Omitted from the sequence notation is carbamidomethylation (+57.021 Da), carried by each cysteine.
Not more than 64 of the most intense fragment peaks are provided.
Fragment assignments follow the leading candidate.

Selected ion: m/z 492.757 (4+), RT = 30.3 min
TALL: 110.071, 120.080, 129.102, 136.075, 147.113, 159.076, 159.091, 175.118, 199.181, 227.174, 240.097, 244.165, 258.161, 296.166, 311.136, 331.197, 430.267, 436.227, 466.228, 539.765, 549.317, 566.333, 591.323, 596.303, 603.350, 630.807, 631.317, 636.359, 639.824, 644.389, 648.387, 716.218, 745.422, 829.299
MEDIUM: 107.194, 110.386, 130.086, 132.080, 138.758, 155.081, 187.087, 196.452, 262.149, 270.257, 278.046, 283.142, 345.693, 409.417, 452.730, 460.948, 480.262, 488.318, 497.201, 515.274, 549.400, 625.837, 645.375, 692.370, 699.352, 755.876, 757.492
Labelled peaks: 630.807 b10-H2O++, 120.080 F immonium, 639.824 b10++, 136.075 Y immonium, 244.165 y2, 466.228 b7++, 631.317 b5, 539.765 b8++, 430.267 y4, 331.197 y3, 596.303 b9++, 129.102 y1-H2O, 110.071 H immonium, 147.113 y1, 345.693 y6++, 130.086 y1-NH3
Matches: {"VM[+15.9949]RVEYHFLSPYVSPK": 0.99}
PTMs: oxidation on M2
Molecular formula: C92H138N22O24S
Share of listed intensity explained: 30%
Bonds covered: 9 of 15
From protein: Transferrin receptor protein 1 (TFRC, P02786)
Organism: Homo sapiens
Residues whose order the peaks leave open: V1-E5, Y6-H7, P11-Y12

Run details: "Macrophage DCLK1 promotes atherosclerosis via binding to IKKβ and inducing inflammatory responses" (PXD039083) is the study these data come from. The sample was taken from Homo sapiens. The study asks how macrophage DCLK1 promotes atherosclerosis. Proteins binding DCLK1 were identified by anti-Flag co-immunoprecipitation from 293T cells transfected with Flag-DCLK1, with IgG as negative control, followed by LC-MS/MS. Conditions of this sample: strain: HEK293T; material: cell lysate immunoprecipitate; genotype: Flag-DCLK1 overexpression; extract: co-immunoprecipitation. Cleaved with trypsin. Instrument: Q Exactive Plus; fragmentation: HCD.